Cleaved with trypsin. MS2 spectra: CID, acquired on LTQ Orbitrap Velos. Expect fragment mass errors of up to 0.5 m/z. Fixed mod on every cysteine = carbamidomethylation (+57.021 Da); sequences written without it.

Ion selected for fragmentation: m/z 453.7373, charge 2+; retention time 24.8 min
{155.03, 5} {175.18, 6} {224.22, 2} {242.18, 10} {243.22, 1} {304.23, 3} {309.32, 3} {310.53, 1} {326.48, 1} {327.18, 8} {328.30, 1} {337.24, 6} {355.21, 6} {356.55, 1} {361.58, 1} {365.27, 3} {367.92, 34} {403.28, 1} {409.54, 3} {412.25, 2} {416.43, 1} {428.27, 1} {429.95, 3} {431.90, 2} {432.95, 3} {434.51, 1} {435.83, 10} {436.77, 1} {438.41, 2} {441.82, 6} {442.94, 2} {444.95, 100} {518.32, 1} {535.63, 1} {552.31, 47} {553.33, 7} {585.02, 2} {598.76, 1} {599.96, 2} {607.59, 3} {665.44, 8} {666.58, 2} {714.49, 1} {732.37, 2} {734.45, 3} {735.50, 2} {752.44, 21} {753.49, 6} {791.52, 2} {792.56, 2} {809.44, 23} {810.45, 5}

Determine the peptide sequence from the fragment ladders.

The uncharged mass of the precursor at m/z 453.7373 (2+) is 905.460 Da.

y-ion series, C-terminus onward, starting at 19.018 (water plus a proton):
y1 175.18: +156.16 = R
y2 304.23: +129.05 = E
y4 552.31: +248.08 = a gap that could be F + T, or M(+15.99) + T
y5 665.44: +113.13 = L/I
y6 752.44: +87.00 = S
y7 809.44: +57.00 = G
From the final y ion to the whole peptide (MH+): 97.03 = P

b ladder, read from the N-terminal end, beginning with a proton (1.007):
b2 155.03: +154.02 = a gap that could be G + P
b3 242.18: +87.15 = S
b4 355.21: +113.03 = L/I

From these steps alone: PGSL<248.08>ER. I and L are not distinguished.

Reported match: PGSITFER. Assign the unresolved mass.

248.08 = TF (calculated 248.116)
The peptide's calculated mass is 905.461 Da.

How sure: 99%
What each peak is: [(155.03, "b2"), (175.18, "y1"), (242.18, "b3"), (304.23, "y2"), (327.18, "a4"), (337.24, "b4-H2O"), (355.21, "b4"), (367.92, "y6-H2O(2+)"), (438.41, "b5-H2O"), (444.95, "precursor-H2O(2+)"), (552.31, "y4"), (553.33, "y4 M+1"), (665.44, "y5"), (666.58, "y5 M+1"), (734.45, "y6-H2O"), (752.44, "y6"), (753.49, "y6 M+1"), (809.44, "y7"), (810.45, "y7 M+1")]